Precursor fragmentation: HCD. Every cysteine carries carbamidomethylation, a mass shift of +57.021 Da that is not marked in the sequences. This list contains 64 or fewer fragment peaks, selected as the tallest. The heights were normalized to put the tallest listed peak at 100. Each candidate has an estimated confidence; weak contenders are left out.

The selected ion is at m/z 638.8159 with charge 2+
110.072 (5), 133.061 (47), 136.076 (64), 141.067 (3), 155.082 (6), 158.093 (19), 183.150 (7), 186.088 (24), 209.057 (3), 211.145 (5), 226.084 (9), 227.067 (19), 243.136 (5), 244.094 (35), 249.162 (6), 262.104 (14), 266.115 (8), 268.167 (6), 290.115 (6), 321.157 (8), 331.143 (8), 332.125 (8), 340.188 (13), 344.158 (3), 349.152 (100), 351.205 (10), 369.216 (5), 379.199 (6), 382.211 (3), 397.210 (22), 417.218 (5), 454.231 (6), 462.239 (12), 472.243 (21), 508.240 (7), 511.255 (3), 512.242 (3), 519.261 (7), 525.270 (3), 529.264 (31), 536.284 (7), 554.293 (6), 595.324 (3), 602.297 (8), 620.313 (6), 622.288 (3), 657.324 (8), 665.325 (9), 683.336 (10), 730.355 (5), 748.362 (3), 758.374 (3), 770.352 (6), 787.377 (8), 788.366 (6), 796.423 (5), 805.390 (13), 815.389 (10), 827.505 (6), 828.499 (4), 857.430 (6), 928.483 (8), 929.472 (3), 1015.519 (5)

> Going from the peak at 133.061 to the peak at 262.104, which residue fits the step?
That is a gap of 129.043, so it matches glutamate (E) (residue mass 129.043).

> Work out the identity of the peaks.
133.061 (y1 +N), 262.104 (y2 +E), 472.243 (y4 +PL), 529.264 (y5 +G), 657.324 (y6 +Q), 758.374 (y7 +T), 815.389 (y8 +G), 928.483 (y9 +I), 186.088 (b2 +NA), 349.152 (b3 +Y), 462.239 (b4 +I), 519.261 (b5 +G), 620.313 (b6 +T), 748.362 (b7 +Q), 805.390 (b8 +G), 1015.519 (b10 +PL), 244.094 (y2-H2O), 454.231 (y4-H2O), 511.255 (y5-H2O), 512.242 (y5-NH3), 331.143 (b3-H2O), 332.125 (b3-NH3), 602.297 (b6-H2O), 730.355 (b7-H2O), 787.377 (b8-H2O), 788.366 (b8-NH3), 158.093 (a2), 321.157 (a3), 155.082 (int GP), 183.150 (int PL-CO), 211.145 (int PL), 243.136 (int LE), 268.167 (int GPL), 340.188 (int PLE), 344.158 (int GTQG), 397.210 (int GPLE), 136.076 (Imm-Y)

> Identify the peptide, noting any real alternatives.
1. NAYIGTQGPLEN | 0.99

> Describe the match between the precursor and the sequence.
From the calculated m/z, 638.8120, an error of +6.0 ppm follows.

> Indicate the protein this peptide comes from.
Tyrosine-protein phosphatase non-receptor type 9 (PTPN9, P43378), residues 370 to 381.

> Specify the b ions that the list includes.
b2, b3, b4, b5, b6, b7, b8 and b10.

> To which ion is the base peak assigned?
Peak at m/z 349.152, assigned b3: the first 3 residues (NAY), charge 1+.